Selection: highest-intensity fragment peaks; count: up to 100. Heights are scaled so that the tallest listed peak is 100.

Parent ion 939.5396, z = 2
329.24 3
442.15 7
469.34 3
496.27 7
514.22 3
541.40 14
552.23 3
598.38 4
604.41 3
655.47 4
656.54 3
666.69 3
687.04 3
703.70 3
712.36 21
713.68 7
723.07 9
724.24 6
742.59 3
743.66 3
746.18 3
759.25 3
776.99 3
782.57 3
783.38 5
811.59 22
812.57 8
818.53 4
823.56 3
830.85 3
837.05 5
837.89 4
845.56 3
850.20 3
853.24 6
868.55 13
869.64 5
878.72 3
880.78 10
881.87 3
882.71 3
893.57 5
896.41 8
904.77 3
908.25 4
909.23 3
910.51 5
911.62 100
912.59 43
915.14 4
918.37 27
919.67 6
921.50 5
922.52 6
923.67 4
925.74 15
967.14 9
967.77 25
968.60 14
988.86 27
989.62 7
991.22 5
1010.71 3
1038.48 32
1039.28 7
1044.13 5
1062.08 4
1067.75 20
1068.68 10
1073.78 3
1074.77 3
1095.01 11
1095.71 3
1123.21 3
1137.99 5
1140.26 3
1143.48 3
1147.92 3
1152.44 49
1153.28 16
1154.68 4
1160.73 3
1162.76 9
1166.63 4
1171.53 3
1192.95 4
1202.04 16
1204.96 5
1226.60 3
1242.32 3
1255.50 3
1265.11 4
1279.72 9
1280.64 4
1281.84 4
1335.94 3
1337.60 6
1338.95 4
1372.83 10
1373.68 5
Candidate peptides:
#1 [+43.0058]-TALLVGGGVGVPPLQELSK: very likely
Elemental formula: C84H144N22O26
Precursor mass error: +1.3 ppm
Backbone bonds with an ion: 8 of 18
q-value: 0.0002
Protein: Dihydroorotate dehydrogenase B (NAD(+)), electron transfer subunit (pyrK, P25983)
Protein's organism: Bacillus subtilis
Neutral mass: 1877.065 Da
Peak annotations: 541.40: b5 | 598.38: b6 | 604.41: y5 | 655.47: b7 | 712.36: b8 | 811.59: b9 | 812.57: b9 isotope | 868.55: b10 | 869.64: b10 isotope | 893.57: y8-H2O | 911.62: y8 | 912.59: y8 isotope | 967.77: b11 | 968.60: b11 isotope | 1010.71: y9 | 1067.75: y10 | 1068.68: y10 isotope

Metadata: Sample origin: Bacillus subtilis subsp. subtilis str. 168. Sample details: strain: 168 trp+; material: cells; extract: Lys-C digest; method: LTQ Orbitrap Elite, CID. Which fragmentation method? CID. Low-resolution MS/MS; allow 0.5 m/z on fragment masses.